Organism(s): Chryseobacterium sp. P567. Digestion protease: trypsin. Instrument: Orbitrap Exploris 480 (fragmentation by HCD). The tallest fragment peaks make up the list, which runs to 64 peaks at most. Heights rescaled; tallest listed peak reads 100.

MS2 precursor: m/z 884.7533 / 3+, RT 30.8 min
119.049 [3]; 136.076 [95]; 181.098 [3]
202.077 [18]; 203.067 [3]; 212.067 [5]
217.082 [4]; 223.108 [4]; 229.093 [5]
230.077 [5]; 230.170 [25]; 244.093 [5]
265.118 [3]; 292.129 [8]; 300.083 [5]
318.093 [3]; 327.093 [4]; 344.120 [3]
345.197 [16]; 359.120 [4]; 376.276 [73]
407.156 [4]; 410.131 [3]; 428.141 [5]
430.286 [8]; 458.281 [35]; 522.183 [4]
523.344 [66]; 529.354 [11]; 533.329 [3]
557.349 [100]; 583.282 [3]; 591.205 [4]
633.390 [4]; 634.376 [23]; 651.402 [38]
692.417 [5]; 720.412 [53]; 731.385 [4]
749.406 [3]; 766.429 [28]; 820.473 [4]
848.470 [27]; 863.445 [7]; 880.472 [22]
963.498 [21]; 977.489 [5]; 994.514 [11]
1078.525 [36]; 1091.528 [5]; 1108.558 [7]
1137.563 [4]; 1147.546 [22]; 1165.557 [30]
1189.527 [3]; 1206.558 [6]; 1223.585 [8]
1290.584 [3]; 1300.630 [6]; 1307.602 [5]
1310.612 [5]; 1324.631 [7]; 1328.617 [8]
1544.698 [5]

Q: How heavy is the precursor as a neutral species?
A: Using (m/z − 1.00728) × 3, the mass is 2651.238 Da.

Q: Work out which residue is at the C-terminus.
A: Lysine [K].

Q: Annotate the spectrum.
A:
557.349 b3
136.076 immonium Y
376.276 y1
523.344 y2
720.412 b4
651.402 y3
1078.525 b7
458.281 b2
1165.557 b8
766.429 y4
848.470 b5
230.170 intact tag
634.376 y3-NH3
880.472 y5
1147.546 b8-H2O
963.498 b6
345.197 b1
529.354 a3
994.514 y6
1223.585 y8
1328.617 b9
430.286 a2
292.129 internal-YQ
1108.558 y7
863.445 y5-NH3
1324.631 y9
1206.558 y8-NH3
1300.630 a9
229.093 internal-NN
692.417 a4
1310.612 b9-H2O
300.083 internal-DDS-H2O
1307.602 y9-NH3
244.093 internal-QD
977.489 y6-NH3
1544.698 b11
1091.528 y7-NH3
230.077 internal-DN
820.473 a5
522.183 internal-YQDD
359.120 internal-QDD
1137.563 a8
407.156 internal-YQD
633.390 y3-H2O
217.082 internal-TD
318.093 internal-DDS
344.120 internal-DNN
265.118 internal-YT
203.067 internal-DS
749.406 y4-NH3

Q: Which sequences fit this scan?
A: [TMT6plex]-DLVYQDDSYTDNNNDQFK[TMT6plex], near certain